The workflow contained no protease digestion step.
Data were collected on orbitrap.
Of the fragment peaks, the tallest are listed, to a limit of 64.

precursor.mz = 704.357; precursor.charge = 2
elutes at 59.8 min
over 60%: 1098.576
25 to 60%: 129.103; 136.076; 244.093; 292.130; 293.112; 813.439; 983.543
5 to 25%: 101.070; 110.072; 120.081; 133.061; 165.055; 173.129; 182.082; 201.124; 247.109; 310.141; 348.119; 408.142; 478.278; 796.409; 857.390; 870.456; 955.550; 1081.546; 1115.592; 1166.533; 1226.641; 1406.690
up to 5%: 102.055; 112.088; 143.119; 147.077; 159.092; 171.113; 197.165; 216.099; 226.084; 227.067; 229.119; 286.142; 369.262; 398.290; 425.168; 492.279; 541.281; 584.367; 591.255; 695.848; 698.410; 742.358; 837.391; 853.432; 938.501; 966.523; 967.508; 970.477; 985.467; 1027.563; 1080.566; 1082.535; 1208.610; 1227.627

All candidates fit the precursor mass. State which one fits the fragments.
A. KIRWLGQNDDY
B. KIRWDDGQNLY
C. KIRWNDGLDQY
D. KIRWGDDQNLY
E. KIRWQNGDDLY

C; KIRWNDGLDQY.

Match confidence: 99%
Fragment annotation:
  101.07 immonium Q
  112.09 immonium R-NH3
  136.08 immonium Y
  143.12 internal GL-CO
  159.09 immonium W
  171.11 internal GL
  182.08 y1
  201.12 internal LD-CO
  216.10 internal DQ-CO
  229.12 internal LD
  244.09 internal DQ
  286.14 internal DGL
  292.13 y2-H2O
  293.11 y2-NH3
  310.14 y2
  398.29 b3
  408.14 y3-NH3
  425.17 y3
  492.28 b8^2
  541.28 b9-NH3^2
  584.37 b4
  695.85 precursor-NH3^2
  698.41 b5
  796.41 b6-NH3
  813.44 b6
  853.43 b7-NH3
  870.46 b7
  955.55 a8
  966.52 b8-NH3
  983.54 b8
  1080.57 b9-H2O
  1081.55 b9-NH3
  1098.58 b9
  1166.53 y9
  1208.61 b10-H2O
  1226.64 b10